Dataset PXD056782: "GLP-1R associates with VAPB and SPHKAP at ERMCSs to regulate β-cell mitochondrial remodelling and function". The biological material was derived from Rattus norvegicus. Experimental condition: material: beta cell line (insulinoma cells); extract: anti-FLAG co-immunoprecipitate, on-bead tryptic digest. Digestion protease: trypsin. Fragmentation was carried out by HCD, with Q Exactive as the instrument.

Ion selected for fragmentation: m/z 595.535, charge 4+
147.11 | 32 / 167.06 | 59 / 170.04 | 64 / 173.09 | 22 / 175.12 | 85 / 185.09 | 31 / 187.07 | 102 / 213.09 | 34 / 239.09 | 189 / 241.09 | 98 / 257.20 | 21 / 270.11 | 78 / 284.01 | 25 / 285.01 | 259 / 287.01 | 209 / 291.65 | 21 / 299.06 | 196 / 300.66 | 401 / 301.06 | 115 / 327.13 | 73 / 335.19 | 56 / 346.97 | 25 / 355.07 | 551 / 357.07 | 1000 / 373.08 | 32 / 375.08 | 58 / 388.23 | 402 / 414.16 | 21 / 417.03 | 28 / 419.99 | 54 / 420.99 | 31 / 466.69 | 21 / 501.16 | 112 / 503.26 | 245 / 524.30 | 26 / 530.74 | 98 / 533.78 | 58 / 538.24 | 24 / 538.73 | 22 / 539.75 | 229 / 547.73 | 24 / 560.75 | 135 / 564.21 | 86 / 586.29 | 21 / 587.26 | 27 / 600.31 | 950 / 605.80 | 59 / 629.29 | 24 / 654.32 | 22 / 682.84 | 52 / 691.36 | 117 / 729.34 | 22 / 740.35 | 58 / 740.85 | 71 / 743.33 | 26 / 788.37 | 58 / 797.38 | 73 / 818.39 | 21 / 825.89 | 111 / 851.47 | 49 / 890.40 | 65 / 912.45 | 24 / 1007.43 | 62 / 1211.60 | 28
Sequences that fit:
1) KKPAPDTQAESGPGDGGGEPDGGVR - firm, 99%
Mods: none | Theoretical neutral mass: 2378.1098 Da | Cleavages seen: 12 of 24 | Protein: La ribonucleoprotein 1, translational regulator (Larp1, A0A8I6GJC3)
Annotation:
y1	175.12
y4	388.23
y5	503.26
y6	600.31
y6 2+	300.66
y7	729.34
b2	257.20
b10 2+	533.78
b12 2+	605.80
b13 2+	654.32
b14 2+	682.84
b15 2+	740.35
b17 2+	797.38
b18 2+	825.89
b19 2+	890.40
y6-H2O 2+	291.65
b17-H2O 2+	788.37
int(PGD)	270.11
int(GPGD)	327.13
b15 2+ M+1	740.85